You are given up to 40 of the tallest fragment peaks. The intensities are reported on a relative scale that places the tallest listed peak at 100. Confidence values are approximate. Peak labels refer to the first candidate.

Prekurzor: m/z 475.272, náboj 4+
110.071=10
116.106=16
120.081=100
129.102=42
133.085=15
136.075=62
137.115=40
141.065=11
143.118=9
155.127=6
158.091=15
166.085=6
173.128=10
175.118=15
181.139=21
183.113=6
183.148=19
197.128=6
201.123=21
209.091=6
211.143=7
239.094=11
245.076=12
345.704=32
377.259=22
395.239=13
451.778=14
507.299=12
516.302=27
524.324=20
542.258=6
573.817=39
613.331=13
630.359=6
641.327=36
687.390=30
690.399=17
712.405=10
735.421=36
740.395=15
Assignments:
imm Y: 136.075
a2: 158.091
y1: 175.118
y5(2+): 345.704
y6(2+): 395.239
y7(2+): 451.778
y8-H2O(2+): 507.299
y8(2+): 516.302
y9(2+): 573.817
y10(2+): 630.359
y5: 690.399
y12(2+): 735.421
Ranking:
#1 NANKPLLDEIVPVYRR isolated at M+1 - 90%
Calculated mass: 1896.0581 Da
Bond coverage: 8 of 15
Species: Homo sapiens
Order taken from the database: N1-K4, P5-L6, P12-R15

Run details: Organism of origin: Homo sapiens. Sample conditions: material: primary proximal tubular epithelial cells; method: SILAC spike-in (heavy reference), Q Exactive. Spectra were acquired by HCD fragmentation.